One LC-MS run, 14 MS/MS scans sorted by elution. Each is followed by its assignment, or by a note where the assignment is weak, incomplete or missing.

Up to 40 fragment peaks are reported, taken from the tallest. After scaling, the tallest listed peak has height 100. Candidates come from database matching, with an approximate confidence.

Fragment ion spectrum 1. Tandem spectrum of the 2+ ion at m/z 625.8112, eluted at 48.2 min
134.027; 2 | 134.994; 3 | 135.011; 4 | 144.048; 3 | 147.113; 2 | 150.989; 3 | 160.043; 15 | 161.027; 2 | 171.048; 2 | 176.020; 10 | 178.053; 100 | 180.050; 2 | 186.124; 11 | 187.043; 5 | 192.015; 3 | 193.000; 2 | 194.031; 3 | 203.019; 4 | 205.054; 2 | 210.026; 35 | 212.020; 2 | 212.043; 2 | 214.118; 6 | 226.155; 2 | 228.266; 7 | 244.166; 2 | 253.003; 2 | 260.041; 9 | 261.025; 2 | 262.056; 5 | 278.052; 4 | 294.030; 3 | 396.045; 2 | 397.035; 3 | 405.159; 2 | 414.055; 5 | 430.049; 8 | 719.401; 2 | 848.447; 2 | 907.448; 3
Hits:
  NVEPFC[Carbamidomethyl]MKPK as its M+1 isotope, 50%
Precursor neutral mass: 1249.608 Da (M+1 peak)
Peak assignments: y1 147.113 | a2 186.124 | b2 214.118 | y2-H2O 226.155 | y2 244.166 | y7 907.448

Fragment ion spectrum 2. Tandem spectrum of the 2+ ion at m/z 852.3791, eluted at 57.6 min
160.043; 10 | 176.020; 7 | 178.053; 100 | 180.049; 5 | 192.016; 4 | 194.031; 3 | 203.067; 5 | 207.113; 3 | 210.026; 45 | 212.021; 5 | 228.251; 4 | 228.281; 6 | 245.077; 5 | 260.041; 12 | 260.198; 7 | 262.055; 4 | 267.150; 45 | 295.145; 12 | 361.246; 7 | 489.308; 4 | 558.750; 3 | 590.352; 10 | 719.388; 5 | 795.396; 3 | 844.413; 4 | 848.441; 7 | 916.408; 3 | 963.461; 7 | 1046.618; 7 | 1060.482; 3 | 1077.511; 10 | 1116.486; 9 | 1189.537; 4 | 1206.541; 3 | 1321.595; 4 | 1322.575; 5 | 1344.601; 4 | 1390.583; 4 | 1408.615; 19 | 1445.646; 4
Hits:
  FFSDENDEETQTLK as its M+1 isotope, 99%
Modifications: none; Calculated mass: 1701.7370 Da; Cleavages seen: 11 of 13; Precursor neutral mass: 1702.744 Da (M+1 peak); Residues whose order the peaks leave open: L13-K14
Peak assignments: y2 260.198 | a2 267.150 | b2 295.145 | y3 361.246 | y4 489.308 | y5 590.352 | y6 719.388 | y7 848.441 | y8 963.461 | y9-NH3 1060.482 | y9 1077.511 | y10-NH3 1189.537 | y10 1206.541 | y11 1321.595 | y12-H2O 1390.583 | y12 1408.615

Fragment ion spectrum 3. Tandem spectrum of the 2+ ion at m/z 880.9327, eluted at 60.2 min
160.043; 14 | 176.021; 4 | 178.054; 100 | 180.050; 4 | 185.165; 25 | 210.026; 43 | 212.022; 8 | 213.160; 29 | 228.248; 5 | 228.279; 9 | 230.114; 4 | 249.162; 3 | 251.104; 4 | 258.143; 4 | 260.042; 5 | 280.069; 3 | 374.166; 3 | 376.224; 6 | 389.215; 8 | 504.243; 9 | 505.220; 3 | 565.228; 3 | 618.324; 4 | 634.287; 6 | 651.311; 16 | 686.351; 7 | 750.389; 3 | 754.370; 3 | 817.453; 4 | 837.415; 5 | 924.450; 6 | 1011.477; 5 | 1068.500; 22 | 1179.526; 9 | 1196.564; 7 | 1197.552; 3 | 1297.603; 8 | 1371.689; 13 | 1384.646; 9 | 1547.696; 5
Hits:
  VLYSTQGSSSVFDNQK as its M+1 isotope, 99%
Modifications: none; Calculated mass: 1758.8424 Da; Cleavages seen: 12 of 15; Protein match: Uncharacterized protein LOC112460921 isoform X1 (LOC112460921, A0A6J1QGY0); Precursor neutral mass: 1759.851 Da (M+1 peak); Residues whose order the peaks leave open: V1-L2, N14-K16
Peak assignments: a2 185.165 | b2 213.160 | internal TQ 230.114 | internal YS 251.104 | y2-NH3 258.143 | internal STQG 374.166 | b3 376.224 | y3 389.215 | y4 504.243 | y5-NH3 634.287 | y5 651.311 | y6 750.389 | y7 837.415 | y8 924.450 | y9 1011.477 | y10 1068.500 | y11-NH3 1179.526 | y11 1196.564 | y12 1297.603 | y13 1384.646 | y14 1547.696

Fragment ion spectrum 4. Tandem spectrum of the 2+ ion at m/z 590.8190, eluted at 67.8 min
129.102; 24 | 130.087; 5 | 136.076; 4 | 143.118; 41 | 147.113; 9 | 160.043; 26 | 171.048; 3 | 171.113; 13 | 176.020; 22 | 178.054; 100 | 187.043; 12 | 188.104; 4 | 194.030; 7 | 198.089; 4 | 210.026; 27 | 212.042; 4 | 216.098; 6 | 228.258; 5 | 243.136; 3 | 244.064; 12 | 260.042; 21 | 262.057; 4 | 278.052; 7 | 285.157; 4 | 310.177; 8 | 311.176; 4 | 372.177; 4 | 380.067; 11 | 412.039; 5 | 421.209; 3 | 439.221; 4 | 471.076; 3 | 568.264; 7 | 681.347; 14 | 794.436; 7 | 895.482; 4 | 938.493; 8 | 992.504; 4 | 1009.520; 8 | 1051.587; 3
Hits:
  AVNTILEEYK as its M+1 isotope, 99%
Modifications: none; Calculated mass: 1178.6183 Da; Cleavages seen: 8 of 9; Protein match: Fatty acid synthase (DBV15_11794, A0A4S2KYG1); Precursor neutral mass: 1179.623 Da (M+1 peak); Residues whose order the peaks leave open: A1-V2
Peak assignments: y1-H2O 129.102 | y1-NH3 130.087 | immonium Y 136.076 | a2 143.118 | y1 147.113 | b2 171.113 | b3 285.157 | y2 310.177 | internal LEE 372.177 | y3-H2O 421.209 | y3 439.221 | y4 568.264 | y5 681.347 | y6 794.436 | y7 895.482 | y8-NH3 992.504 | y8 1009.520

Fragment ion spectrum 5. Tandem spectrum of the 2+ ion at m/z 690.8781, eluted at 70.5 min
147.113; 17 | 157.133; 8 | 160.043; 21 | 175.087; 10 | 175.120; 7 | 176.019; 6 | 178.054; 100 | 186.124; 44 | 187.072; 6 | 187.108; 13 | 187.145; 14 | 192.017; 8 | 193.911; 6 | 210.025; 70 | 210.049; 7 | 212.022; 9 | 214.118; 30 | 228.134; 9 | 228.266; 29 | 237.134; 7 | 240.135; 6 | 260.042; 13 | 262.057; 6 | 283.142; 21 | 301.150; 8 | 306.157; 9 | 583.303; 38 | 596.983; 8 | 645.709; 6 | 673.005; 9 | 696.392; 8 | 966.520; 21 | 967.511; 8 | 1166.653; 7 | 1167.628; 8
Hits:
  NVSLGNVIPAHMK as its M+1 isotope, 99%
Modifications: none; Calculated mass: 1378.7391 Da; Cleavages seen: 6 of 12; Precursor neutral mass: 1379.742 Da (M+1 peak); Residues whose order the peaks leave open: N1-V2, G5-V7, P9-M12
Peak assignments: y1 147.113 | a2 186.124 | b2 214.118 | b3-H2O 283.142 | b3 301.150 | internal PAH 306.157 | y5 583.303 | y6 696.392 | y9 966.520 | y11 1166.653

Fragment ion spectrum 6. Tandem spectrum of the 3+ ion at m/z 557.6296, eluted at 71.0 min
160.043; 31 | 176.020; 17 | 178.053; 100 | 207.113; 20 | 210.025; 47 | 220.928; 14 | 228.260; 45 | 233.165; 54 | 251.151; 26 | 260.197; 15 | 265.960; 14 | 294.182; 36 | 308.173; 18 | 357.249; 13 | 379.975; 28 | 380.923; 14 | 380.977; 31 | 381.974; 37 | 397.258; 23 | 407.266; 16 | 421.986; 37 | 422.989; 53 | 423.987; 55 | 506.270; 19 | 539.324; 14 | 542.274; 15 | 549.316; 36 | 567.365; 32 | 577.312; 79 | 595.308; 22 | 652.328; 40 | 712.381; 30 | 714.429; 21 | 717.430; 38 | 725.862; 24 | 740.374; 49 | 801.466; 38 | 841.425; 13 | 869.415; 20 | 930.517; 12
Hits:
  RFTTAYESFGIHIK as its M+1 isotope, 99%
Modifications: none; Calculated mass: 1668.8624 Da; Cleavages seen: 8 of 13; Precursor neutral mass: 1669.867 Da (M+1 peak); Residues whose order the peaks leave open: R1-T4, G10-I11, I13-K14
Peak assignments: y2 260.197 | internal GIH 308.173 | y3 397.258 | b4 506.270 | a5 549.316 | y5 567.365 | b5 577.312 | a6 712.381 | y6 714.429 | b6 740.374 | y7 801.466 | a7 841.425 | b7 869.415 | y8 930.517

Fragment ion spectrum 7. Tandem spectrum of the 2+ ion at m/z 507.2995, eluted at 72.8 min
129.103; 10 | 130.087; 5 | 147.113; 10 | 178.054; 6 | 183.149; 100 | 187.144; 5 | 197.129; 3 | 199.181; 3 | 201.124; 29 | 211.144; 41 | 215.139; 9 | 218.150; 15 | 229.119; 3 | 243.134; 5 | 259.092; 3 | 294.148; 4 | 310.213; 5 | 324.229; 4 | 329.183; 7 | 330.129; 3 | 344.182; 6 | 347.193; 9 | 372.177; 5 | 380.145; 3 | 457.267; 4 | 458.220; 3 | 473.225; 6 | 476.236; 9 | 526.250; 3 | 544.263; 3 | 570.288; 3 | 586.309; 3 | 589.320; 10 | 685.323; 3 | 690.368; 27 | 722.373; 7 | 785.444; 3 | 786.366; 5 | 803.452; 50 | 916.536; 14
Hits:
  PIITLEEAK, 99%
Modifications: none; Calculated mass: 1012.5805 Da; Error: +3.9 ppm; Cleavages seen: 8 of 8; Precursor neutral mass: 1012.584 Da; Residues whose order the peaks leave open: none
Peak assignments: y1-H2O 129.103 | y1-NH3 130.087 | y1 147.113 | a2 183.149 | internal IT-CO 187.144 | internal IT-H2O 197.129 | y2-NH3 201.124 | b2 211.144 | internal IT 215.139 | y2 218.150 | internal LE 243.134 | internal EE 259.092 | b3 324.229 | y3-H2O 329.183 | internal EEA 330.129 | internal TLE 344.182 | y3 347.193 | internal LEE 372.177 | internal ITLE 457.267 | internal TLEE 473.225 | y4 476.236 | y5 589.320 | y6 690.368 | y7-H2O 785.444 | y7 803.452 | y8 916.536

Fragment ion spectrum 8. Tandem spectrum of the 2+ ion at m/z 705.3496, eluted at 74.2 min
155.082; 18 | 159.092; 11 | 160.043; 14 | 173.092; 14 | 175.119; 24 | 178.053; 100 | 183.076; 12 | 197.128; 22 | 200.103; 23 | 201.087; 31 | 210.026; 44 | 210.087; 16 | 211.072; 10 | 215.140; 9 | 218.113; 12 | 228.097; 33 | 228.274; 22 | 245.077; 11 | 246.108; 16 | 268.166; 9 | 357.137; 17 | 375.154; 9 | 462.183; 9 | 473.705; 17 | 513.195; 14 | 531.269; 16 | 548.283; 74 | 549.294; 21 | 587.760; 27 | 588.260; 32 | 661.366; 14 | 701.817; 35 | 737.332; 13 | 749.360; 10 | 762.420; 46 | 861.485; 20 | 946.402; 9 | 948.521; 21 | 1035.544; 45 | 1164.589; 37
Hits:
  [Carbamidomethyl]-STESSVTIPFER, 65%
Precursor neutral mass: 1408.685 Da
Peak assignments: y1 175.119 | internal TI-H2O 197.128 | internal TI 215.140 | a2 218.113 | b2-H2O 228.097 | b2 246.108 | b3-H2O 357.137 | b3 375.154 | b4 462.183 | y4 548.283 | y5 661.366 | y6 762.420 | y7 861.485 | y8 948.521 | y9 1035.544 | y10 1164.589

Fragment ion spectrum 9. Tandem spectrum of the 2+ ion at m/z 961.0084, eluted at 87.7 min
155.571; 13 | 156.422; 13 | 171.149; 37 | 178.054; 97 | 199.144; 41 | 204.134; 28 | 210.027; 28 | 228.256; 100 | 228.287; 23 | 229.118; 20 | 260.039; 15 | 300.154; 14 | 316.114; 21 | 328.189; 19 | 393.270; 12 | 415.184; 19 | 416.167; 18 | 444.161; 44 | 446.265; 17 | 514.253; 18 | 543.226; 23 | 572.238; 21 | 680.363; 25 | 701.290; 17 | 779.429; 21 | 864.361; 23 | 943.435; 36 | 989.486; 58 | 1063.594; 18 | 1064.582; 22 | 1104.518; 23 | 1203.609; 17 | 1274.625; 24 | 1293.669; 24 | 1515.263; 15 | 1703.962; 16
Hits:
  VVEADLTEGQVVYAEIGK as its M+1 isotope, 99%
Modifications: none; Calculated mass: 1918.9888 Da; Cleavages seen: 9 of 17; Precursor neutral mass: 1920.002 Da (M+1 peak); Residues whose order the peaks leave open: A4-D5, T7-E8, G9-V11, Y13-A14, E15-I16, G17-K18
Peak assignments: a2 171.149 | b2 199.144 | y2 204.134 | internal VEA 300.154 | internal EAD 316.114 | b3 328.189 | internal VEAD 415.184 | y4 446.265 | b5 514.253 | y6 680.363 | y7 779.429 | y10 1063.594 | y12 1293.669

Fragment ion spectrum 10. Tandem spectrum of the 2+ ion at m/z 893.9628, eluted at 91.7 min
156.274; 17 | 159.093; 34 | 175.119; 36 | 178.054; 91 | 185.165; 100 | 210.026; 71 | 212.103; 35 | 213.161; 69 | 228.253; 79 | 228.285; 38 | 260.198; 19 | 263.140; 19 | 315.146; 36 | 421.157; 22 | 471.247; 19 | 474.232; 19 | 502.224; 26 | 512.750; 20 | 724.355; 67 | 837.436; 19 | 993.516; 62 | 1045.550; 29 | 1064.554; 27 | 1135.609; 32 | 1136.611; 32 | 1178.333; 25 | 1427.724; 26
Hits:
  VIFGSM[Oxidation]AAVGLGYEDIK as its M+1 isotope, 90%
Modifications: oxidation on M6; Calculated mass: 1784.9019 Da; Cleavages seen: 7 of 16; Precursor neutral mass: 1785.911 Da (M+1 peak); Residues whose order the peaks leave open: V1-I2, F3-M6, V9-G10, G12-D15, I16-K17
Peak assignments: a2 185.165 | b2 213.161 | y2 260.198 | y6 724.355 | y7 837.436 | y9 993.516 | y10 1064.554 | y11 1135.609 | y11 iso1 1136.611

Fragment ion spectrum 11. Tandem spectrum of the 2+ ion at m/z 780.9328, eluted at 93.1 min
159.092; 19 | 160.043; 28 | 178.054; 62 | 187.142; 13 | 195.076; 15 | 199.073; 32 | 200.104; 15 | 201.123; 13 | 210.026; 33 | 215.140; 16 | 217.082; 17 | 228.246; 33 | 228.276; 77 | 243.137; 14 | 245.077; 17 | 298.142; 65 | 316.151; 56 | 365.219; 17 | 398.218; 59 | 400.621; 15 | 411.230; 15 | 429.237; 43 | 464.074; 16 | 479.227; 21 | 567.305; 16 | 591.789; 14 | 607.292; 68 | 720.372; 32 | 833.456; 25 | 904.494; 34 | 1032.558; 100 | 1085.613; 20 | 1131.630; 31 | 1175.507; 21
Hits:
  ESVLVGAAILGAC[Carbamidomethyl]ATK as its M+1 isotope, 99%
Modifications: carbamidomethylation on C13; Calculated mass: 1558.8389 Da; Cleavages seen: 9 of 15; Precursor neutral mass: 1559.851 Da (M+1 peak); Residues whose order the peaks leave open: E1-S2, G6-A7, G11-A12, C13-K16
Peak assignments: b2-H2O 199.073 | internal GAA 200.104 | b2 217.082 | b3-H2O 298.142 | b3 316.151 | b4-H2O 411.230 | b4 429.237 | y4 479.227 | b6-H2O 567.305 | y6 607.292 | y7 720.372 | y8 833.456 | y9 904.494 | y11 1032.558 | y12 1131.630

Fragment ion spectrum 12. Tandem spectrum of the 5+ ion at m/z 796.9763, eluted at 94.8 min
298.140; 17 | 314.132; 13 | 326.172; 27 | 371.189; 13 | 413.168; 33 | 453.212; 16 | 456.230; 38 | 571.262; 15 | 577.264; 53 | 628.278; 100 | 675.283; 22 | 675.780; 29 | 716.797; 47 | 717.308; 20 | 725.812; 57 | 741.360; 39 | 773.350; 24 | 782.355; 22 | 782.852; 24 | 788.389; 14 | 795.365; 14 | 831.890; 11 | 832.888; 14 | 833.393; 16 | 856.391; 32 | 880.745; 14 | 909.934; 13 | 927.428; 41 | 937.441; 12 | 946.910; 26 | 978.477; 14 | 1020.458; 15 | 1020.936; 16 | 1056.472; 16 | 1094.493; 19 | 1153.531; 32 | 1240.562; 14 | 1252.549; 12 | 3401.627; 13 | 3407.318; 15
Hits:
  HDSIPTHTDETDTIVDDFFKPVEVSPEADIGDSHGR as its M+2 isotope, 99%
Modifications: none; Calculated mass: 3977.8191 Da; Cleavages seen: 18 of 35; Protein match: Uncharacterized protein LOC112460921 isoform X1 (LOC112460921, A0A6J1QGY0); Precursor neutral mass: 3979.845 Da (M+2 peak); Residues whose order the peaks leave open: H1-I4, P5-D12, F19-K20, P21-E23, S33-R36
Peak assignments: internal PEA 298.140 | internal PVE 326.172 | y7^2 371.189 | internal PEAD 413.168 | b4 453.212 | y4 456.230 | y5 571.262 | y11^2 577.264 | y6 628.278 | b12^2 675.283 | b12^2 iso1 675.780 | b13-H2O^2 716.797 | b13^2 725.812 | y7 741.360 | b14-H2O^2 773.350 | b14^2 782.355 | b14^2 iso1 782.852 | b15^2 831.890 | y16^2 832.888 | y16^2 iso1 833.393 | y8 856.391 | b23^3 880.745 | y9 927.428 | b17^2 946.910 | b18^2 1020.458 | y10 1056.472 | y11 1153.531 | y12 1240.562

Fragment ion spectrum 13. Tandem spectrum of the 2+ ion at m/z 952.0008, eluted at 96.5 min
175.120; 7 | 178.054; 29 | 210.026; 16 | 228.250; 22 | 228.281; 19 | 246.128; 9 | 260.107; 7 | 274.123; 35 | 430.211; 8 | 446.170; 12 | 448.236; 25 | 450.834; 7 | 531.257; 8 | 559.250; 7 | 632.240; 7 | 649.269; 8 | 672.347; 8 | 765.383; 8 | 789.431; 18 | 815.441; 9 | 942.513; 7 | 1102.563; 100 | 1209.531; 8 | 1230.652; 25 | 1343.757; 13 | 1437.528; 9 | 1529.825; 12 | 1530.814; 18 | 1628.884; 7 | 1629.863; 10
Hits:
  IC[Carbamidomethyl]VGELKPTDLIDC[Carbamidomethyl]IR as its M+1 isotope, 99%
Modifications: carbamidomethylation on C2 and carbamidomethylation on C14; Calculated mass: 1900.9751 Da; Cleavages seen: 9 of 15; Protein match: Glycerol-3-phosphate dehydrogenase [NAD(+)] (DBV15_02075, A0A4S2KLV7); Precursor neutral mass: 1901.987 Da (M+1 peak); Residues whose order the peaks leave open: I1-C2, P8-D10, L11-D13, C14-I15
Peak assignments: y1 175.120 | a2 246.128 | internal C[Carbamidomethyl]V 260.107 | b2 274.123 | b4 430.211 | internal C[Carbamidomethyl]VGE 446.170 | y3 448.236 | b5 559.250 | b6 672.347 | y6 789.431 | y9 1102.563 | y10 1230.652 | y11 1343.757 | y13 1529.825 | y14 1628.884

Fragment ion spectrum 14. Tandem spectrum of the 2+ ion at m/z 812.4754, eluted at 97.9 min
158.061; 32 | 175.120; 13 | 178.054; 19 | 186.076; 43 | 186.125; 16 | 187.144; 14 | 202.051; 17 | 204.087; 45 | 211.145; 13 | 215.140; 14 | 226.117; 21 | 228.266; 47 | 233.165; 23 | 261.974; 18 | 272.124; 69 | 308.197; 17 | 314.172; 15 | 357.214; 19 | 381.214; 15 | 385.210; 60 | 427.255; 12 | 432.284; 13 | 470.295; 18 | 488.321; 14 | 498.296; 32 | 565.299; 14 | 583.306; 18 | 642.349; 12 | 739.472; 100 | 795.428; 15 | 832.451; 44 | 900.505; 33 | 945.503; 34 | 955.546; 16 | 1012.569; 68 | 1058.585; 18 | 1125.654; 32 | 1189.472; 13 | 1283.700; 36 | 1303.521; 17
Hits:
  AAELLIGSEPPITLAK as its M+1 isotope, 90%
Modifications: none; Calculated mass: 1621.9291 Da; Cleavages seen: 7 of 15; Precursor neutral mass: 1622.936 Da (M+1 peak); Residues whose order the peaks leave open: A1-E3, S8-E9, P10-I12, T13-K16
Peak assignments: b3 272.124 | internal PPI 308.197 | internal AEL 314.172 | a4 357.214 | b4 385.210 | internal AELL 427.255 | y4 432.284 | a5 470.295 | b5 498.296 | y7 739.472 | y9 955.546 | y10 1012.569 | y11 1125.654

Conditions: The specimen is from Temnothorax nylanderi. The study asks how the cestode Anomotaenia brevis changes its ant intermediate host Temnothorax nylanderi, which lives longer and changes behaviour and colour when infected. Haemolymph proteomes of infected ants and uninfected ants were compared to find parasite-secreted proteins and shifts in host proteins. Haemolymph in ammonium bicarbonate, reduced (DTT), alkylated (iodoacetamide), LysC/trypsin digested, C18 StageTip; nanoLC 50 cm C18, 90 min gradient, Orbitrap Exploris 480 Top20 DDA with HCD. Proteins were digested with trypsin. Fragmentation by HCD.